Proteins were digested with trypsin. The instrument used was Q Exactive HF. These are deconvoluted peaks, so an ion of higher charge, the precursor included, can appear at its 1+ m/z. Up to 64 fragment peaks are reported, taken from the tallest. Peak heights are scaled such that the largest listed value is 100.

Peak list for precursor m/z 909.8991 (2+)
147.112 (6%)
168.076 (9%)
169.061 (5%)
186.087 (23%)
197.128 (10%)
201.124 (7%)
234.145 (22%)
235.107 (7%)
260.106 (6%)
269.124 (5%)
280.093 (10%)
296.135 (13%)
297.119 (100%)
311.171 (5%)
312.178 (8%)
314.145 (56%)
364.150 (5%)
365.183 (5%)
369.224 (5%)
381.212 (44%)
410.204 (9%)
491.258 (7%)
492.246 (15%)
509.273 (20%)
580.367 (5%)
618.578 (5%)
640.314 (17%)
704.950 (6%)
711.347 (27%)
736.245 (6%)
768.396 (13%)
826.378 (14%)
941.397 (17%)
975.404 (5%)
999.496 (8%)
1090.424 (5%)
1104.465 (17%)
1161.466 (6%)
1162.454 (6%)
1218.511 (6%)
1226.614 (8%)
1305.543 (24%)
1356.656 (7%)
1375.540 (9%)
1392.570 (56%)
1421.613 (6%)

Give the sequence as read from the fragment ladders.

The precursor m/z of 909.8991 at charge 2+ translates to a neutral mass of 1817.784 Da.

y ladder, starting at 19.018 for water plus a proton, read from the C-terminus:
y1 147.112: +128.094 = K
y2 234.145: +87.033 = S
y3 381.212: +147.067 = F
y4 509.273: +128.061 = Q
y5 640.314: +131.041 = M
y6 711.347: +71.033 = A
y7 826.378: +115.031 = D
y8 941.397: +115.019 = D
y9 1104.465: +163.068 = Y
y10 1218.511: +114.046 = N
y11 1305.543: +87.032 = S
y12 1392.570: +87.027 = S
From: last y ion; to: whole peptide (MH+); difference: 426.22 = residues left unassigned

b series, N-terminal residue first, counted from a proton (1.007):
b2 186.087: +185.080 = a gap that could be A + N, or G + Q
b3 314.145: +128.058 = Q

b 314.145 plus y 1392.570 differs from the neutral mass plus two protons by 113.08 = L/I

These steps get as far as <gap 185.080>QLSSNYDDAMQFSK, leaving the gaps open. L is written for L/I.

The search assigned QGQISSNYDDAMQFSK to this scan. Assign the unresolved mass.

QG accounts for the 185.080 gap (calc. 185.080).
The peptide's calculated mass is 1817.789 Da.

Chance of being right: 0.99
Fragment matches: 147.112 (y1); 234.145 (y2); 381.212 (y3); 509.273 (y4); 640.314 (y5); 711.347 (y6); 826.378 (y7); 941.397 (y8); 1104.465 (y9); 1218.511 (y10); 1305.543 (y11); 1392.570 (y12); 186.087 (b2); 314.145 (b3); 491.258 (y4-H2O); 492.246 (y4-NH3); 1375.540 (y12-NH3); 168.076 (b2-H2O); 169.061 (b2-NH3); 296.135 (b3-H2O); 297.119 (b3-NH3); 410.204 (b4-NH3); 975.404 (b9-H2O); 1161.466 (b11-H2O); 1162.454 (b11-NH3); 201.124 (internal IS); 235.107 (internal FS); 260.106 (internal MQ)